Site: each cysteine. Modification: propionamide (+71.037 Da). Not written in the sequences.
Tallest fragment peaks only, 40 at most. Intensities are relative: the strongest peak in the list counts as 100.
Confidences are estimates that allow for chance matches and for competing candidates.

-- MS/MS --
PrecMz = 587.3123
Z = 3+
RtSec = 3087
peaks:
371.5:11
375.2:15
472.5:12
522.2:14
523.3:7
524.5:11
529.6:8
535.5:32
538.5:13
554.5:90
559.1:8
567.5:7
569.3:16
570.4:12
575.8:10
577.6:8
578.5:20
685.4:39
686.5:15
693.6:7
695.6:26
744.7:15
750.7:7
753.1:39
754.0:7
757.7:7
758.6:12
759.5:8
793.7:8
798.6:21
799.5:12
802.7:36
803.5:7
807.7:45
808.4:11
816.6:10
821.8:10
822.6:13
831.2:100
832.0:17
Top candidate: VGVDKKDGYLYFLDK (0.99)
Molecular formula: C83H126N18O24; Calculated mass: 1758.9192 Da; Intensity explained: 66%; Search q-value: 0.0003; Residues whose order the peaks leave open: D7-Y9, L13-D14
Assigned peaks: 375.2: y3; 522.2: y4; 535.5: y13+++; 538.5: b10++; 554.5: y14+++; 567.5: y9++; 685.4: y5; 686.5: y5 isotope; 693.6: b12++; 695.6: y11++; 753.1: y12++; 793.7: y13-H2O++; 798.6: y6; 802.7: y13++; 807.7: b14++; 831.2: y14++

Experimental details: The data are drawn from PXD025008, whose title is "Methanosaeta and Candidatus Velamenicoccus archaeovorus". Conditions of this sample: run type: fraction series; organism: Methanosaeta and Candidatus Velamenicoccus archaeovorus (enrichment culture); material: cells; medium: methanogenic medium with limonene as carbon source; fraction: gel slice 10. The protein sample was treated with trypsin for digestion. Fragmentation by CID; spectra measured on LTQ Orbitrap Velos. Expect fragment mass errors of up to 0.5 m/z.